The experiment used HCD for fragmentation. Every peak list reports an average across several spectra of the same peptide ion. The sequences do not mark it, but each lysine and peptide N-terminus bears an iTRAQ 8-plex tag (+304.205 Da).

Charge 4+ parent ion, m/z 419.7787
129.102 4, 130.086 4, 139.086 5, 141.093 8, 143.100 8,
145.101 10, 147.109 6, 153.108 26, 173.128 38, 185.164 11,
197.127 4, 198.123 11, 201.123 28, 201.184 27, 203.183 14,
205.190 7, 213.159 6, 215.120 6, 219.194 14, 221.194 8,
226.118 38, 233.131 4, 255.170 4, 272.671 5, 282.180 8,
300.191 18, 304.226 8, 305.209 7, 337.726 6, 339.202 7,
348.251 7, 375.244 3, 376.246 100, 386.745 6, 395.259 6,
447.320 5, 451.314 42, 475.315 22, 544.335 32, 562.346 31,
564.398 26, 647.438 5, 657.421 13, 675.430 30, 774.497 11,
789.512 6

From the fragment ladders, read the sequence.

For the precursor at m/z 419.7787 in charge state 4+, the neutral mass is 1675.086 Da.

y ions read from the C-terminal end; the starting point is water plus a proton (19.018):
y1 451.314: +432.296 = K(+304.21)
y2 564.398: +113.084 = L/I
y4 789.512: +225.114 = possibly P + Q (order not shown)
Remainder from the last y ion to MH+: 886.58 = residues left unassigned

The b series is read from the N-terminus and starts from a proton (1.007):
b1 376.246: +375.239 = A with the terminal +304.21
b2 475.315: +99.069 = V
b3 562.346: +87.031 = S
b4 675.430: +113.084 = L/I
b5 774.497: +99.067 = V

The complement of y 789.512 lies 113.09 from b 774.497: L/I

These steps get as far as AVSLVL[225.114 Da]LK, leaving the gaps open. L = Leu or Ile.

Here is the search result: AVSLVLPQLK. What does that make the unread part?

PQ weighs 225.111, for the gap of 225.114.
Calculated mass 1675.086 Da; observed 1675.086 Da.

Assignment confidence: 0.99
Interpreted peaks: b(1) at 376.246, y(1) at 451.314, PQ internal at 226.118, SL-28 internal at 173.128, b(3)-18 at 544.335, b(3) at 562.346, b(4) at 675.430, SL internal at 201.123, y(2) at 564.398, b(2) at 475.315, VSL internal at 300.191, b(4)-18 at 657.421, LV-28 internal at 185.164, b(5) at 774.497, PQ-28 internal at 198.123, VSL-18 internal at 282.180, a(1) at 348.251, tag ion at 305.209, LPQ internal at 339.202, y(4)-17^2 at 386.745, y(4) at 789.512, LV internal at 213.159, y(4)^2 at 395.259, a(2) at 447.320, a(4) at 647.438